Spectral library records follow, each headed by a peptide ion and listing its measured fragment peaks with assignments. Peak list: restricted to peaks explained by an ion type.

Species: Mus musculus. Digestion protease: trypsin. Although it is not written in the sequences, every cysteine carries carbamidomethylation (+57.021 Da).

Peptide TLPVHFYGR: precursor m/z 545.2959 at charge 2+
110.07=38 immonium H
120.08=21 immonium F
136.08=20 immonium Y
158.09=4 y1-NH3
175.12=21 y1
187.14=99 a2
197.13=17 b2-H2O
215.14=15 b2
237.14=9 int. VH
285.13=6 int. HF
334.19=11 int. PVH
340.17=97 y5++
389.70=12 y6++
395.20=16 y3
438.23=67 y7++
481.25=3 int. PVHF
494.77=4 y8++
542.27=44 y4
644.32=4 int. PVHFY
679.33=62 y5
778.40=18 y6
858.43=4 y7-NH3
875.45=100 y7
Confidence in the match: 99%